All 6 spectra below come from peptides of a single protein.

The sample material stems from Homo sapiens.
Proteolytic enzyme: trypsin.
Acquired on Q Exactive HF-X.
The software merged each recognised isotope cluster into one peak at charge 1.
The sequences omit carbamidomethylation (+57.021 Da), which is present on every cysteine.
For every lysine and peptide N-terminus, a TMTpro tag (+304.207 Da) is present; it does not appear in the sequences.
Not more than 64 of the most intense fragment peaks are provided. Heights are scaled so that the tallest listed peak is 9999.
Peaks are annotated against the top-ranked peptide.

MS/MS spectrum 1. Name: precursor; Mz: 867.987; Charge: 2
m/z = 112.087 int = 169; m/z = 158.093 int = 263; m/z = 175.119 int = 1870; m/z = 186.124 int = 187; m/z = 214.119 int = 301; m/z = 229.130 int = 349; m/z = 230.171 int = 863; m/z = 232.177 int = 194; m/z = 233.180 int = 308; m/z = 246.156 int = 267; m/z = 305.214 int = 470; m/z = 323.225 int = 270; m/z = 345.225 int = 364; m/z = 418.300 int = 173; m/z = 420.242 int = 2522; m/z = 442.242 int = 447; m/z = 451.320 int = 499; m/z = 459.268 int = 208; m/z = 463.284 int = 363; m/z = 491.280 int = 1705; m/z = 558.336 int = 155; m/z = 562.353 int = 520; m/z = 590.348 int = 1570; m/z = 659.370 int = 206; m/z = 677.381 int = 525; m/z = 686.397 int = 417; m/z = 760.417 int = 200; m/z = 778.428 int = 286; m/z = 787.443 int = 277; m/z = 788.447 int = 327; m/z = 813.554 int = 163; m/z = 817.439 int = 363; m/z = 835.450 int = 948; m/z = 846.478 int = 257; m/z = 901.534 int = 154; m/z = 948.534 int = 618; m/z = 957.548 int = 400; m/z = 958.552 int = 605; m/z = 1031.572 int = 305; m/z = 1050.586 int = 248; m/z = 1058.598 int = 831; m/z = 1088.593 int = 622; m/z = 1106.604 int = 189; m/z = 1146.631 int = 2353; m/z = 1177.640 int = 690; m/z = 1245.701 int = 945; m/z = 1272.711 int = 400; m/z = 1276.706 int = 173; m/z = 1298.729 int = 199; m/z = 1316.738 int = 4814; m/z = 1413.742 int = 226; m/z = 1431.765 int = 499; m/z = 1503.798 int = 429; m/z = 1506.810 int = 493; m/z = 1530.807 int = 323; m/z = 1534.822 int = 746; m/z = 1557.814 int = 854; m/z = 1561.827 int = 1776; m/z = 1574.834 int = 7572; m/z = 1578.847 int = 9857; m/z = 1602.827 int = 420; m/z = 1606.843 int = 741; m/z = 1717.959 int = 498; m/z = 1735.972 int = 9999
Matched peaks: {"y1 +R": 175.119, "y2 +A": 246.156, "y3 +V": 345.225, "y4 +N": 459.268, "y5 +V": 558.336, "y7 +GA": 686.397, "y8 +T": 787.443, "y10 +GL": 957.548, "y11 +T": 1058.598, "b1 +D": 420.242, "b2 +A": 491.280, "b3 +V": 590.348, "b4 +S": 677.381, "b5 +T": 778.428, "b6 +G": 835.450, "b7 +L": 948.534, "b9 +TG": 1106.604, "b10 +A": 1177.640, "b11 +V": 1276.706, "y1-NH3": 158.093, "y2-NH3": 229.130, "y4-NH3": 442.242, "b4-H2O": 659.370, "b5-H2O": 760.417, "b6-H2O": 817.439, "b8-H2O": 1031.572, "b9-H2O": 1088.593, "a2": 463.284, "a3": 562.353, "immonium R-NH3": 112.087, "intact tag": 305.214}
Top candidate: DAVSTGLTGAVNVAR (confident, 99%)

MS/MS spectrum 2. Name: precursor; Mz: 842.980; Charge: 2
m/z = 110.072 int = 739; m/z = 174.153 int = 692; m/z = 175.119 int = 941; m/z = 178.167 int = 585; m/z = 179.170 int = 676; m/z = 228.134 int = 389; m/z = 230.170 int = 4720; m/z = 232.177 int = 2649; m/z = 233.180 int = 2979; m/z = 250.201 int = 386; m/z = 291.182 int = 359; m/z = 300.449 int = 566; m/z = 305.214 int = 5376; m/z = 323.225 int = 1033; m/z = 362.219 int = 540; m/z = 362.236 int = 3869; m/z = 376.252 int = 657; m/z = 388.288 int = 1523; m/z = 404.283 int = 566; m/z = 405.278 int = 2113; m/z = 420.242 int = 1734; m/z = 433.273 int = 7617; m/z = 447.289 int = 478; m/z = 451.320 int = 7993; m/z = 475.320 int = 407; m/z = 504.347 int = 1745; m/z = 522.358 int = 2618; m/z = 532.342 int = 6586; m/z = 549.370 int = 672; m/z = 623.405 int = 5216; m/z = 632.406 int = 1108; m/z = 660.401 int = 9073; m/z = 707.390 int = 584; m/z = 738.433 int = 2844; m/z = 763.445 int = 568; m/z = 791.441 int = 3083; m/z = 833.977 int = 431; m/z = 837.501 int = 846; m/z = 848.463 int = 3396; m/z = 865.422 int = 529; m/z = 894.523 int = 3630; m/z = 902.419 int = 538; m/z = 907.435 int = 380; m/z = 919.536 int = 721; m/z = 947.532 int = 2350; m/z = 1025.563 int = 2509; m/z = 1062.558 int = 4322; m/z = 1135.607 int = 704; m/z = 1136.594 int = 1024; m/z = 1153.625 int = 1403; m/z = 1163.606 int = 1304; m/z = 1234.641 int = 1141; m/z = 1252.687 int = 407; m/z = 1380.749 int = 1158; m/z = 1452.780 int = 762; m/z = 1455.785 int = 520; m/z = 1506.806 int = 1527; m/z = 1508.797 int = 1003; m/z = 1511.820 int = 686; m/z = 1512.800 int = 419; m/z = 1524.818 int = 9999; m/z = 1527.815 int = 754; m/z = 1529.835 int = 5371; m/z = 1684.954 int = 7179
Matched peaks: {"y1 +K": 451.320, "y2 +A": 522.358, "y3 +T": 623.405, "y4 +D": 738.433, "y5 +V": 837.501, "y6 +G": 894.523, "y7 +M": 1025.563, "y8 +Q": 1153.625, "y9 +V": 1252.687, "b1 +G": 362.236, "b2 +A": 433.273, "b3 +V": 532.342, "b4 +Q": 660.401, "b5 +M": 791.441, "b6 +G": 848.463, "b7 +V": 947.532, "b8 +D": 1062.558, "b9 +T": 1163.606, "b10 +A": 1234.641, "y8-H2O": 1135.607, "y8-NH3": 1136.594, "a2": 405.278, "a3": 504.347, "a4": 632.406, "a5": 763.445, "a7": 919.536, "precursor-H2O²⁺": 833.977, "precursor": 1684.954, "internal VQ": 228.134, "intact tag": 305.214}
Top candidate: GAVQMGVDTAK (confident, 99%)

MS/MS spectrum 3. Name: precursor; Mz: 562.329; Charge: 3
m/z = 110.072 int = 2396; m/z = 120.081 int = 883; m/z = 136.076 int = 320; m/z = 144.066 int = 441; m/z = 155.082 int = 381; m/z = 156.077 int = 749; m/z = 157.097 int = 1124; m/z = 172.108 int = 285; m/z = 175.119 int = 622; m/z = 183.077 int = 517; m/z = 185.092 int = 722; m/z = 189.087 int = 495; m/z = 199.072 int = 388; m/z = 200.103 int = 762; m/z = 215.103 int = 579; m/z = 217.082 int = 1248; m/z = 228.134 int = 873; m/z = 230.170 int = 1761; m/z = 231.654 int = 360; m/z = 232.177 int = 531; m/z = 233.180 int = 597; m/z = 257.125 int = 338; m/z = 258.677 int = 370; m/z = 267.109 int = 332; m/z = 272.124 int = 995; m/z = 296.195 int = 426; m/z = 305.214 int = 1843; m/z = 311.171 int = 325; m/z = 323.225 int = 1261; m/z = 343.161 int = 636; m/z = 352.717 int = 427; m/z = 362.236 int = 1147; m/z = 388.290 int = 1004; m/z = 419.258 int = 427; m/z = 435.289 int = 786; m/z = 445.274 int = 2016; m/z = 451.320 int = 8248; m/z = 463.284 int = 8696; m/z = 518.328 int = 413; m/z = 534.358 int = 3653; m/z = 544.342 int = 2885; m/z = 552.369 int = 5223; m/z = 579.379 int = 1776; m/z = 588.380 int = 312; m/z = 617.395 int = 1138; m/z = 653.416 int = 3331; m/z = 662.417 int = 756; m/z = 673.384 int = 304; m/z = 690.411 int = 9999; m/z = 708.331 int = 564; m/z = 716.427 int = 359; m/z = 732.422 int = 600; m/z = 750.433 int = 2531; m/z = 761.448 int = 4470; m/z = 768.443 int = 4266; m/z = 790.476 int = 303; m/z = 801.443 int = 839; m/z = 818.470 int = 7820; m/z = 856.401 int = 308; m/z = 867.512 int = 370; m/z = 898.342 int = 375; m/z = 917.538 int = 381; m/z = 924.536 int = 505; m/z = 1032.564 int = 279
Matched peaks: {"y1 +K": 451.320, "y2 +T": 552.369, "y3 +T": 653.416, "y4 +D": 768.443, "y5 +V": 867.512, "y6 +G": 924.536, "b1 +G": 362.236, "b2 +T": 463.284, "b4 +VQ": 690.411, "b5 +A": 761.448, "b6 +G": 818.470, "b7 +V": 917.538, "b8 +D": 1032.564, "y4-H2O": 750.433, "b2-H2O": 445.274, "b3-H2O": 544.342, "b4-NH3": 673.384, "b6-NH3": 801.443, "a2": 435.289, "a3": 534.358, "a4": 662.417, "a6": 790.476, "internal GV": 157.097, "internal QA-CO": 172.108, "internal DT-CO": 189.087, "internal DT-H2O": 199.072, "internal QA": 200.103, "internal VD": 215.103, "internal DT": 217.082, "internal VQ": 228.134, "internal QAG": 257.125, "internal GVD": 272.124, "internal AGVD": 343.161, "intact tag": 305.214}
Top candidate: GTVQAGVDTTK (confident, 99%)

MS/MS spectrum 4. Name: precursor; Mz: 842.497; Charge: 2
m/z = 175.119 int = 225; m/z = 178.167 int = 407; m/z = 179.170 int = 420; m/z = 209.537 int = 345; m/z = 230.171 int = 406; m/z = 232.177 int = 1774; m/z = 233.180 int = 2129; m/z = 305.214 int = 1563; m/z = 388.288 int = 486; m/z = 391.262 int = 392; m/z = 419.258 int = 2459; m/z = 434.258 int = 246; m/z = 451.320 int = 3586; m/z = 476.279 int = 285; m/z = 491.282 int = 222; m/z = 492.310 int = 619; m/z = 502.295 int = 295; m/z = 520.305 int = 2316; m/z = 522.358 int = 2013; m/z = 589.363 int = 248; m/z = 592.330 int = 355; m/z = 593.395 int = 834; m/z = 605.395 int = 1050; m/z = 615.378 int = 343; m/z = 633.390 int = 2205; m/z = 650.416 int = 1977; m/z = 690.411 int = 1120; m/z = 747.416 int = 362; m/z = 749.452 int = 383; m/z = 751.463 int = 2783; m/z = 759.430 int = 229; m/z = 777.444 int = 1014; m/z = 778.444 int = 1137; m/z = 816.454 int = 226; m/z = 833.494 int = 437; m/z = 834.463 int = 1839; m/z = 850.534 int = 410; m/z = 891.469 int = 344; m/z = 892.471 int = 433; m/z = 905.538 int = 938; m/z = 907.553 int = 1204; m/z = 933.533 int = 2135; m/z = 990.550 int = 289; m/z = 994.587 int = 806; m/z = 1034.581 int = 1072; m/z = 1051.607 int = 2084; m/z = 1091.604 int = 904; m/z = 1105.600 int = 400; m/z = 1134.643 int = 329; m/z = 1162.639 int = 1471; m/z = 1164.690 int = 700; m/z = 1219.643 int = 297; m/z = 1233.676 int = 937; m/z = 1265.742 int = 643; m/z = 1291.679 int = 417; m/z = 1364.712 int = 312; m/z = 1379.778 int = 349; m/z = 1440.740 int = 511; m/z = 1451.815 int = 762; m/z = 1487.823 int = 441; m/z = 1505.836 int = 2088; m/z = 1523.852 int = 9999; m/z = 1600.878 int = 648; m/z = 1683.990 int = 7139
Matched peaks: {"y1 +K": 451.320, "y2 +A": 522.358, "y3 +A": 593.395, "y4 +G": 650.416, "y5 +T": 751.463, "y6 +V": 850.534, "y7 +G": 907.553, "y8 +S": 994.587, "y9 +G": 1051.607, "y10 +L": 1164.690, "y11 +T": 1265.742, "b1 +N": 419.258, "b2 +T": 520.305, "b3 +L": 633.390, "b4 +G": 690.411, "b5 +S": 777.444, "b6 +G": 834.463, "b7 +V": 933.533, "b8 +T": 1034.581, "b9 +G": 1091.604, "b10 +A": 1162.639, "b11 +A": 1233.676, "b2-H2O": 502.295, "b3-H2O": 615.378, "b5-H2O": 759.430, "b6-H2O": 816.454, "a1": 391.262, "a2": 492.310, "a3": 605.395, "a5": 749.452, "a7": 905.538, "a10": 1134.643, "precursor-H2O²⁺": 833.494, "precursor": 1683.990, "intact tag": 305.214}
Top candidate: NTLGSGVTGAAK (confident, 99%)

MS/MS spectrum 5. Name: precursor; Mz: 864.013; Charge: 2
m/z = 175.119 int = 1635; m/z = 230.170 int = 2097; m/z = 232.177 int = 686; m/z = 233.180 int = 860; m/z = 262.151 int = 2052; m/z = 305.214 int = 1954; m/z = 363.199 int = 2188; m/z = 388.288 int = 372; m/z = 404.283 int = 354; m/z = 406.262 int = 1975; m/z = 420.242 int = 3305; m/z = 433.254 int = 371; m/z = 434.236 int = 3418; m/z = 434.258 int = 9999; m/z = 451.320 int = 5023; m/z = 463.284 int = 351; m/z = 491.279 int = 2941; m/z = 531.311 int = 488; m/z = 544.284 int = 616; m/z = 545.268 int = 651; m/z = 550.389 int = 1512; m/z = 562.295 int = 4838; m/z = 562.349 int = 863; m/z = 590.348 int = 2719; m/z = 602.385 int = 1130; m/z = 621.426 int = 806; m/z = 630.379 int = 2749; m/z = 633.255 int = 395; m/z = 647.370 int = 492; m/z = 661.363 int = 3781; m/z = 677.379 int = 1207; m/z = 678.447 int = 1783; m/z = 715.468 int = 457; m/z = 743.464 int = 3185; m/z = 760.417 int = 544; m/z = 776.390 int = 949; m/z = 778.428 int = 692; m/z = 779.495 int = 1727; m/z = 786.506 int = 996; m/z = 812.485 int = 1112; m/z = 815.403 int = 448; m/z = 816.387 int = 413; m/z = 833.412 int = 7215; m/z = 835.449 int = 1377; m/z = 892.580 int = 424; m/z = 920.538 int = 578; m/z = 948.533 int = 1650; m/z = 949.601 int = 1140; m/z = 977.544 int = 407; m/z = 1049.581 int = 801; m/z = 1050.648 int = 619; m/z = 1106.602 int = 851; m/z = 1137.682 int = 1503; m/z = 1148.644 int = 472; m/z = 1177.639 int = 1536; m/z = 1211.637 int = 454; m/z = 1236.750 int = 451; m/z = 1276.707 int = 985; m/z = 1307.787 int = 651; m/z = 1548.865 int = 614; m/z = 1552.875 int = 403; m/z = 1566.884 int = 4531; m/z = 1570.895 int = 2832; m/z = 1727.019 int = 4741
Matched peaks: {"y1 +K": 451.320, "y2 +V": 550.389, "y3 +A": 621.426, "y4 +G": 678.447, "y5 +T": 779.495, "y6 +L": 892.580, "y7 +G": 949.601, "y8 +T": 1050.648, "y9 +S": 1137.682, "y10 +V": 1236.750, "y11 +A": 1307.787, "b1 +D": 420.242, "b2 +A": 491.279, "b3 +V": 590.348, "b4 +S": 677.379, "b5 +T": 778.428, "b6 +G": 835.449, "b7 +L": 948.533, "b8 +T": 1049.581, "b9 +G": 1106.602, "b10 +A": 1177.639, "b11 +V": 1276.707, "b5-H2O": 760.417, "a2": 463.284, "a3": 562.349, "a7": 920.538, "precursor": 1727.019, "intact tag": 305.214}
Top candidate: DAVSTGLTGAVK (confident, 99%)

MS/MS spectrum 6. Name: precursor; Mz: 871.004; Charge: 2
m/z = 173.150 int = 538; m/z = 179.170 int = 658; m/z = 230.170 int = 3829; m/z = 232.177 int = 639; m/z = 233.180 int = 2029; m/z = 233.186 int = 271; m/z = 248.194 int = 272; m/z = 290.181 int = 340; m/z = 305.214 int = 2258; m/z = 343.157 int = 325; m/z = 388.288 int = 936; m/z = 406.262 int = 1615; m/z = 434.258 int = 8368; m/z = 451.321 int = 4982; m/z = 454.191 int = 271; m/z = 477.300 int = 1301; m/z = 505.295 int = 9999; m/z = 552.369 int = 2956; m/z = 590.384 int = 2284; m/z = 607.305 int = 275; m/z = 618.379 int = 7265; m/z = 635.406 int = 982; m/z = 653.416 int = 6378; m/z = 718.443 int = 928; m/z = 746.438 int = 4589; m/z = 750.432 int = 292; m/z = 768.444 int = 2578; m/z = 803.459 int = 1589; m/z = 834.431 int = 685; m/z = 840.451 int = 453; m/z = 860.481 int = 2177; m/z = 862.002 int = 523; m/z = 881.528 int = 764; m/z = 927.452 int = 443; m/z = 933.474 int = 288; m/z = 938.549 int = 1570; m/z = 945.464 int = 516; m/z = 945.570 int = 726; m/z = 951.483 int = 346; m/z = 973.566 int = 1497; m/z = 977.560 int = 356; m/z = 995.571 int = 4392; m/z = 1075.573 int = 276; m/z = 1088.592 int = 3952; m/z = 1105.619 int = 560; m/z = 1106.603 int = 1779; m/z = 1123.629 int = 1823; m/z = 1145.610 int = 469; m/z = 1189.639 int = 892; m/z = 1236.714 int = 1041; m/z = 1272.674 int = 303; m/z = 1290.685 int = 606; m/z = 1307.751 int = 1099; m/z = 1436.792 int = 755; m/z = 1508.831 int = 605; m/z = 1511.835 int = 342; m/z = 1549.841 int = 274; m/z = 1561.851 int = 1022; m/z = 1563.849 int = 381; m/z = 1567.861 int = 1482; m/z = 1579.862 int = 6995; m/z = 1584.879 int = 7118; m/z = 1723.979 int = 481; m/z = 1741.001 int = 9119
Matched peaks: {"y1 +K": 451.321, "y2 +T": 552.369, "y3 +T": 653.416, "y4 +D": 768.444, "y5 +L": 881.528, "y6 +G": 938.549, "y7 +G": 995.571, "y8 +Q": 1123.629, "y9 +I": 1236.714, "y10 +A": 1307.751, "b1 +E": 434.258, "b2 +A": 505.295, "b3 +I": 618.379, "b4 +Q": 746.438, "b5 +G": 803.459, "b6 +G": 860.481, "b7 +L": 973.566, "b8 +D": 1088.592, "b9 +T": 1189.639, "b10 +T": 1290.685, "y3-H2O": 635.406, "y4-H2O": 750.432, "y7-H2O": 977.560, "y8-H2O": 1105.619, "y8-NH3": 1106.603, "b10-H2O": 1272.674, "a1": 406.262, "a2": 477.300, "a3": 590.384, "a4": 718.443, "a7": 945.570, "precursor-H2O²⁺": 862.002, "precursor": 1741.001, "intact tag": 305.214}
Top candidate: EAIQGGLDTTK (confident, 99%)

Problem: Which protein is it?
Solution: Perilipin-4 (PLIN4, Q96Q06).

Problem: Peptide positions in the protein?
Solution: GTVQAGVDTTK (185-195), DAVSTGLTGAVNVAR (236-250), EAIQGGLDTTK (383-393), DAVSTGLTGAVK (764-775), GAVQMGVDTAK (812-822), NTLGSGVTGAAK (863-874).

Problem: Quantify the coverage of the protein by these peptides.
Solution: The peptides cover 72 of the 1371 residues, i.e. 5%.